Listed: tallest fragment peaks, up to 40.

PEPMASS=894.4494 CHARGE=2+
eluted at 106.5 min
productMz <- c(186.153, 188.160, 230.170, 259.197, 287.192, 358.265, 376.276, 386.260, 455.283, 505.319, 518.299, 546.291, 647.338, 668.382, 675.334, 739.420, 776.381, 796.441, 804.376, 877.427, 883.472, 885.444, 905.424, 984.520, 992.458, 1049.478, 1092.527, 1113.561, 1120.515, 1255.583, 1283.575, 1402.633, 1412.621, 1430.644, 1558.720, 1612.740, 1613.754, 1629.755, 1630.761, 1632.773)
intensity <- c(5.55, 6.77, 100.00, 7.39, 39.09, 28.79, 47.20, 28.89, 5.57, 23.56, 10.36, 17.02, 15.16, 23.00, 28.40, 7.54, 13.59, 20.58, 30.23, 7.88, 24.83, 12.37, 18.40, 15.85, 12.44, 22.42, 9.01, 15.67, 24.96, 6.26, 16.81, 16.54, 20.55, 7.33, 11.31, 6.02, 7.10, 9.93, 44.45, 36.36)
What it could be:
1. (tmt)-GVC(cam)EETSGAYEK(tmt) | almost certain, 99%
Chemical formula: C70[13C]8H124N16[15N]2O27S
Calculated mass: 1786.8813 Da
Intensity explained: 83%
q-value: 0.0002
Protein's organism: Homo sapiens
Order not shown by the fragments: none
Peaks accounted for: y1 at 376.276, y2 at 505.319, y3 at 668.382, y4 at 739.420, y5 at 796.441, y6 at 883.472, y7 at 984.520, y8 at 1113.561, y10 at 1402.633, b1 at 287.192, b2 at 386.260, b3 at 546.291, b4 at 675.334, b5 at 804.376, b6 at 905.424, b7 at 992.458, b8 at 1049.478, b9 at 1120.515, b10 at 1283.575, b11 at 1412.621, a1 at 259.197, a2 at 358.265, a3 at 518.299, a4 at 647.338, a5 at 776.381, a6 at 877.427, a9 at 1092.527, a10 at 1255.583, precursor-18^2+ at 885.444, tag ion at 230.170

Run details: Organism of origin: Homo sapiens. Conditions of this sample: material: lung tissue; clinical group: never-smoker lung adenocarcinoma without EGFR or ALK alteration; extract: tryptic peptides, high-pH reversed-phase fraction, global proteome; fraction: 19. The protease here was trypsin. Note that the data were acquired on Q Exactive with HCD fragmentation.